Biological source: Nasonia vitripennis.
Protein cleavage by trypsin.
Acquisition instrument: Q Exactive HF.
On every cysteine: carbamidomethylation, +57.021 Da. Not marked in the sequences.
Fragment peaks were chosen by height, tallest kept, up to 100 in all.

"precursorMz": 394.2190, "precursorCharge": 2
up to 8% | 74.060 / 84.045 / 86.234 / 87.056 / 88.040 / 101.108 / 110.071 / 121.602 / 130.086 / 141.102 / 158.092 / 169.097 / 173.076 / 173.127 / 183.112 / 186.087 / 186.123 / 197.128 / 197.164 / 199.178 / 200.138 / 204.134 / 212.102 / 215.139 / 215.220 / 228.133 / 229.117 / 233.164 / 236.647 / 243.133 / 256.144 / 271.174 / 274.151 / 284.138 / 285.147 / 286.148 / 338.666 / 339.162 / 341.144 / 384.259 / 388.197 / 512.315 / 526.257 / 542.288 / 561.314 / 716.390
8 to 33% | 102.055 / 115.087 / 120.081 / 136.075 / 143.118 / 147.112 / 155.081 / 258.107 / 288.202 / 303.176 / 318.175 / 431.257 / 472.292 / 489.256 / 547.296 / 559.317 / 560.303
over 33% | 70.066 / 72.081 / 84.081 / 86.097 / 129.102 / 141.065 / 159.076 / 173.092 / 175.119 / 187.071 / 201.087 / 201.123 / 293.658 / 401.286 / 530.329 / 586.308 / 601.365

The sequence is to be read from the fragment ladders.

Precursor at m/z 394.2190 and 2+, hence neutral mass 786.423 Da.

y ladder, starting at 19.018 for water plus a proton, read from the C-terminus:
y1 175.119: +156.101 = R
y2 288.202: +113.083 = L/I
y3 401.286: +113.084 = L/I
y4 530.329: +129.043 = E
y5 601.365: +71.036 = A
y6 716.390: +115.025 = D
Last y -> MH+ (whole peptide): 71.04 = A

b-ion ladder, read starting at the N-terminus, from a single proton (1.007):
b? 187.071: +186.064 = possibly W, or A + D, or E + G (order not shown)
b? 258.107: +71.036 = A

The peptide comes out as ADAEILR, calculated mass 786.424 Da. The masses do not tell L from I, so that choice is not read from the ladders.

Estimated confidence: 0.99
Peak identities: 175.119 [y1], 288.202 [y2], 401.286 [y3], 530.329 [y4], 601.365 [y5], 716.390 [y6], 187.071 [b2], 258.107 [b3], 158.092 [y1-NH3], 271.174 [y2-NH3], 384.259 [y3-NH3], 512.315 [y4-H2O], 159.076 [a2], 84.045 [immonium E-H2O], 86.097 [immonium L/I], 88.040 [immonium D], 102.055 [immonium E]